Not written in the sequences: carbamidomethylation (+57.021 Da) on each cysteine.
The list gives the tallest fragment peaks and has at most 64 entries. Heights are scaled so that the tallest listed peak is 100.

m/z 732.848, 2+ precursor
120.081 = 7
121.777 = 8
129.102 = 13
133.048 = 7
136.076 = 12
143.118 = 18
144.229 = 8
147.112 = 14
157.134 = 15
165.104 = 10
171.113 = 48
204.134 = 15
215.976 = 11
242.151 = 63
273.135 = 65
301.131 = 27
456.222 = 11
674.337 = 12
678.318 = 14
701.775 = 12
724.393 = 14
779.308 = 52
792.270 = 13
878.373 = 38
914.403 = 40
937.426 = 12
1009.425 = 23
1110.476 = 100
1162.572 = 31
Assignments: 1110.476: y10, 242.151: b3, 779.308: y7, 171.113: b2, 878.373: y8, 1009.425: y9, 143.118: a2, 147.112: y1, 129.102: y1-H2O
Best match: GLAITMVSDEN[+0.9840]DAK
Reliability: 90%
Other contenders: none close
PTMs: deamidation on N11; Calculated mass: 1463.6814 Da; Matched intensity: 52%; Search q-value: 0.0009; Protein's organism: Spodoptera frugiperda; Neutral mass: 1463.681 Da

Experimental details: The study's record names Spodoptera frugiperda and Trichoplusia ni. Conditions of this sample: strain: High Five; material: cells; extract: tryptic peptides, high pH reversed-phase prefractionated; method: MaxQuant Andromeda peak list, HCD FTMS. The peptides result from digestion with trypsin. Multiply charged fragments may be listed at their singly charged m/z, since the data were charge-deconvoluted.